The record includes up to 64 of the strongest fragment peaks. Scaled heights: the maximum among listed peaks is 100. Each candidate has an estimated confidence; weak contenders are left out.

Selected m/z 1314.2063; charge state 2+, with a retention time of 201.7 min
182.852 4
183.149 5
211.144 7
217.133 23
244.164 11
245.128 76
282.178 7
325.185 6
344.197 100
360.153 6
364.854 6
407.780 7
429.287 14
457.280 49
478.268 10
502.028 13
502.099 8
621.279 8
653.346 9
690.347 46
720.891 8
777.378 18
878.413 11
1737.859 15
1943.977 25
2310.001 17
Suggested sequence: PFVIINPLAIDSNELLTSPDSFPK (confidence 0.90)
Modified residues: none | Molecular formula: C122H191N27O37 | Calculated mass: 2626.3894 Da | Intensity explained: 80% | Backbone bonds with an ion: 9 of 23 | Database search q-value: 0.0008 | Order not shown by the fragments: P1-F2, I5-N6, P7-L16, P19-D20, S21-F22, P23-K24
Peak annotations: internal PL-CO = 183.149, internal PL = 211.144, a2 = 217.133, y2 = 244.164, b2 = 245.128, internal PLA = 282.178, internal INP = 325.185, b3 = 344.197, a4 = 429.287, b4 = 457.280, y4 = 478.268, y6 = 690.347, y7 = 777.378, y8 = 878.413, y18 = 1943.977

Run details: Source organism: Schistosoma mansoni. Sample conditions: material: male posterior third (back end); time: adult, 45 days after mouse infection; sex: male. Enzyme used for proteolysis: trypsin.